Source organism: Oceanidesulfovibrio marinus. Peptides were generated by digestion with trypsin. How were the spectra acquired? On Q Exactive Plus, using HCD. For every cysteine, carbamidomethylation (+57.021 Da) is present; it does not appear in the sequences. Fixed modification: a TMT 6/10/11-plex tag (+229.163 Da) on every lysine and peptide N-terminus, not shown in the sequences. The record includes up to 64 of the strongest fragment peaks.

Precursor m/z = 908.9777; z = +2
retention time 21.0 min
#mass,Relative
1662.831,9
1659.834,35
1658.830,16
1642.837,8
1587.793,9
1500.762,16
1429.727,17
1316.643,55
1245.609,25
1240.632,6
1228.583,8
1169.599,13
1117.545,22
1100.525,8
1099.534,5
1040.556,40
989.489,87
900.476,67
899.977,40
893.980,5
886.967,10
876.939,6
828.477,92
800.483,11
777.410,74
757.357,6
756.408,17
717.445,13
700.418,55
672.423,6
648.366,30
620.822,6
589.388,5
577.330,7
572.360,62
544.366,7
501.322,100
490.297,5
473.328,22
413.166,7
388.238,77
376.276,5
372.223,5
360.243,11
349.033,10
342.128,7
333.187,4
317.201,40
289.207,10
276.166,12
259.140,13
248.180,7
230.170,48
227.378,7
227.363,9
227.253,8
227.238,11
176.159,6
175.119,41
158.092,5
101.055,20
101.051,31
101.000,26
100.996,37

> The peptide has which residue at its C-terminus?
Arginine, R.

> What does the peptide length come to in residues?
A total of 15 residues.

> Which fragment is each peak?
y1 = 175.12; y2 = 276.17; y4 = 490.30; y5 = 577.33; y6 = 648.37; y7 = 777.41; y9 = 989.49; y10 = 1117.55; y11 = 1245.61; y12 = 1316.64; y13 = 1429.73; y14 = 1500.76; b1 = 317.20; b2 = 388.24; b3 = 501.32; b4 = 572.36; b5 = 700.42; b6 = 828.48; b8 = 1040.56; b9 = 1169.60; b10 = 1240.63; b14 = 1642.84; y1-NH3 = 158.09; y2-NH3 = 259.14; y3-NH3 = 372.22; y10-H2O = 1099.53; y10-NH3 = 1100.53; y11-NH3 = 1228.58; a1 = 289.21; a2 = 360.24; a3 = 473.33; a4 = 544.37; a5 = 672.42; a6 = 800.48; prec-H2O++ = 899.98; prec-NH3++ = 900.48; int PDE = 342.13; int PDEA = 413.17; tag ion = 230.17

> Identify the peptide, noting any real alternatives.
{"SAIAQQPDEASTITR": "90%"}

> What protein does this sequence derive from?
ATP synthase subunit c (atpE, A0A6P1ZED8), residues 39 to 53.

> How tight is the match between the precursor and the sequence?
Error -6.7 ppm vs. calculated m/z 908.9837.

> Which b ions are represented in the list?
b1, b2, b3, b4, b5, b6, b8, b9, b10 and b14.

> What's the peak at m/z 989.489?
The ion y9 accounts for m/z 989.489: the last 9 residues (PDEASTITR), charge 1+.